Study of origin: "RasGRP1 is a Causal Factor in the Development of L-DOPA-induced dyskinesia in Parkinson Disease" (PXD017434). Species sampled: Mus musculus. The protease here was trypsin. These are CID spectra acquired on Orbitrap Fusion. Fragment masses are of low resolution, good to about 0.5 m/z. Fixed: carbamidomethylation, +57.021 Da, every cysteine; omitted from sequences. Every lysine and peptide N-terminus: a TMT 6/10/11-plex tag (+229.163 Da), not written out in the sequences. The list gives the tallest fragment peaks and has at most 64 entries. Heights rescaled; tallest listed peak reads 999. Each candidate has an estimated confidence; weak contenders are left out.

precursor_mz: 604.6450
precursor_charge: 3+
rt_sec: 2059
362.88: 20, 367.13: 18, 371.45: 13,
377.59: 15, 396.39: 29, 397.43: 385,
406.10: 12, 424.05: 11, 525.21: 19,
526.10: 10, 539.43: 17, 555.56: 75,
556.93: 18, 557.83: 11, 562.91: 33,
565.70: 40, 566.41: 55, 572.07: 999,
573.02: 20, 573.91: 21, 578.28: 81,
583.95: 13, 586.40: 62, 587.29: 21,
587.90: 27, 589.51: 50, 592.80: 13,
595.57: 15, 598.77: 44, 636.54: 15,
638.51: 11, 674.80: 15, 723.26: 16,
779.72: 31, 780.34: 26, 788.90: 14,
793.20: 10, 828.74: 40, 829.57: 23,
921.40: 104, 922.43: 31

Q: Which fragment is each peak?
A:
  525.21 y6
  921.40 y10
  362.88 b2^2 +KH
  587.90 b6^2
  397.43 b3-H3PO4^2 or b7-H3PO4^3
  572.07 parent-H3PO4^3
  922.43 y10 iso1

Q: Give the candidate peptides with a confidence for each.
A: KHS[Phospho]PGEITGPGGH
Match confidence: confident, 99%

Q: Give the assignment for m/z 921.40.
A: The annotation at m/z 921.40 is y10, which stands for the last 10 residues (PGEITGPGGH), charge 1+.

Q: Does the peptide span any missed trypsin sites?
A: It contains 1, located after K1.

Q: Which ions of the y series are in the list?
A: y6 and y10.

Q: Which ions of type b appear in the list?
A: b2 and b6.